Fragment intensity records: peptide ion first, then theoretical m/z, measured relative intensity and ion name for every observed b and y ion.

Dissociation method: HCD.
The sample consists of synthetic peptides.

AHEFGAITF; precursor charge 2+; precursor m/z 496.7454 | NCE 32
166.086 100 y1
209.103 16 b2
267.134 47 y2
338.146 21 b3
414.206 5 b8(2+)
485.214 7 b4
542.236 8 b5
613.273 73 b6
726.357 26 b7

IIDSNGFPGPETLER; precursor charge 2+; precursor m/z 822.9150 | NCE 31
175.119 5 y1
227.175 6 b2
304.162 2 y2
342.202 5 b3
417.246 2 y3
429.234 1 b4
449.735 4 y8(2+)
518.293 5 y4
523.269 1 y9(2+)
543.277 1 b5
600.299 2 b6
647.336 1 y5
744.389 4 y6
747.367 1 b7
801.410 7 y7
898.463 100 y8
1045.531 5 y9
1102.553 11 y10
1216.596 4 y11
1303.628 5 y12
1418.655 10 y13
1531.739 1 y14

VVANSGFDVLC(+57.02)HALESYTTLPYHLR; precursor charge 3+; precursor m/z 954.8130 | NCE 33
175.119 12 y1
199.144 79 b2
270.181 17 b3
288.203 8 y2
343.193 9 y5(2+)
384.224 5 b4
399.735 3 y6(2+)
425.262 9 y3
471.256 5 b5
500.782 2 y8(2+)
588.325 4 y4
685.378 100 y5
790.373 3 b8
798.462 18 y6
850.941 6 y14(2+)
889.441 1 b9
899.510 20 y7
930.957 8 y15(2+)
931.941 3 b17(2+)
987.499 7 y16(2+)
1000.557 27 y8
1037.033 8 y17(2+)
1094.546 9 y18(2+)
1163.621 11 y9
1168.081 4 y19(2+)
1196.591 16 y20(2+)
1240.107 15 y21(2+)
1250.653 23 y10
1288.118 3 b23(2+)
1297.129 11 y22(2+)
1332.647 31 y23(2+)
1379.695 18 y11
1483.736 2 b14
1492.779 16 y12
1563.817 12 y13
1700.875 6 y14
1860.906 3 y15
1862.874 2 b17

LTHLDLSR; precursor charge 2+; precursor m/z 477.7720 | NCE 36
175.119 20 y1
215.139 3 b2
262.151 5 y2
352.198 14 b3
370.706 67 y6(2+)
375.235 54 y3
421.230 12 y7(2+)
490.262 63 y4
580.309 2 b5
603.346 100 y5
740.405 29 y6
841.453 7 y7

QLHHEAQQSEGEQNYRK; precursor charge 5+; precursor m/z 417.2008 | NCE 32
147.113 12 y1
290.664 2 y4(2+)
303.214 19 y2
323.159 4 b5(2+)
354.693 18 y5(2+)
358.677 32 b6(2+)
379.209 3 b3
419.214 12 y6(2+)
422.707 36 b7(2+)
447.725 100 y7(2+)
466.277 26 y3
486.736 3 b8(2+)
512.246 25 y8(2+)
530.252 4 b9(2+)
555.762 16 y9(2+)
580.320 51 y4
645.310 7 b5
708.379 39 y5
716.347 17 b6
837.421 3 y6
844.406 8 b7
894.443 18 y7

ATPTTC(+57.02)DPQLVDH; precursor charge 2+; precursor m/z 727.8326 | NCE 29
156.077 15 y1
173.092 6 b2
270.145 1 b3
271.104 17 y2
354.687 1 y6(2+)
370.172 7 y3
371.193 1 b4
412.201 1 y7(2+)
472.240 1 b5
483.256 5 y4
492.216 2 y8(2+)
542.740 3 y9(2+)
593.264 2 y10(2+)
611.315 1 y5
632.271 1 b6
641.790 100 y11(2+)
692.314 4 y12(2+)
708.367 35 y6
747.298 1 b7
823.394 8 y7
983.425 10 y8
1084.473 16 y9
1085.493 5 b10
1185.521 9 y10
1282.573 7 y11